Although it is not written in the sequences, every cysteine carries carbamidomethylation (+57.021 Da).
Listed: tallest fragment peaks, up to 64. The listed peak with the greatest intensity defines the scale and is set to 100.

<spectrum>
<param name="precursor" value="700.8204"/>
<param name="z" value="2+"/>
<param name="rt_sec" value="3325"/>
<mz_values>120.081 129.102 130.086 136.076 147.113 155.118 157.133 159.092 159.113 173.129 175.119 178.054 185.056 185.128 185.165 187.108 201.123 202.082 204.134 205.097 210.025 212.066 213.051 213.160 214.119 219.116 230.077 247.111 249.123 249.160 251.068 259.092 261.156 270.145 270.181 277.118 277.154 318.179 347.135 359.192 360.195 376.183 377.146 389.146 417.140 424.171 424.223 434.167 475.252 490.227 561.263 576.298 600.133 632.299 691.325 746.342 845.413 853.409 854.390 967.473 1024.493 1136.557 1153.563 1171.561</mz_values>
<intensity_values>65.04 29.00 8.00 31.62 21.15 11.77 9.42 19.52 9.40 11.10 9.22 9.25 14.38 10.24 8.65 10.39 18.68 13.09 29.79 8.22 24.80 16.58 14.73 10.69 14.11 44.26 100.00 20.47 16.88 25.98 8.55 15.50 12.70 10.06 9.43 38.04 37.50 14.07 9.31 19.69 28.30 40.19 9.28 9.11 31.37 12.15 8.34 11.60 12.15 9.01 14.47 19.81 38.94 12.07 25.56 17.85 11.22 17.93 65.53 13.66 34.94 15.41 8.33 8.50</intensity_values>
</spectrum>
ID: DNFGLYDTVGDGK [confident, 99%]
Molecular formula: C61H89N15O23; Share of listed intensity explained: 57%; Protein match: EF-hand domain-containing protein (PLOB_00033740, A0ABN8P0W2); Order taken from the database: D1-N2, G10-D11
Peaks accounted for: 120.081 Imm-F, 129.102 y1-18, 130.086 y1-17, 136.076 Imm-Y, 147.113 y1, 173.129 internal TV-28, 187.108 y2-17, 201.123 internal TV, 202.082 a2, 204.134 y2, 205.097 internal FG, 212.066 b2-18, 213.051 b2-17, 230.077 b2, 249.160 internal LY-28, 277.154 internal LY, 318.179 internal FGL, 376.183 y4, 377.146 b3, 417.140 b4-17, 434.167 b4, 475.252 y5, 576.298 y6, 691.325 y7, 854.390 y8, 967.473 y9, 1024.493 y10, 1171.561 y11
Further peaks fit a co-eluting peptide: LAWVGHDSSISVVNAANDNK (3+), giving 185.128 b2, 261.156 y2, 490.227 y4, 561.263 y5, 632.299 y6, 746.342 y7, 845.413 y8, 1153.563 b11

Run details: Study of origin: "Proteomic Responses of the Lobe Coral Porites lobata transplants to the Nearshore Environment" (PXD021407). The sample was taken from Porites lobata. Reciprocal transplant experiment with lobe coral colonies from a polluted nearshore site and a less polluted offshore site, testing whether the populations are locally adapted. Fragments of three colonies per population were back- or cross-transplanted for 30 days (4 origin-by-site treatments) and the coral host proteome was compared. Recorded for this sample: material: coral fragment; extract: host S9 post-mitochondrial protein fraction, tryptic digest. Protein digestion was performed with trypsin. Recorded with HCD fragmentation (instrument: Q Exactive).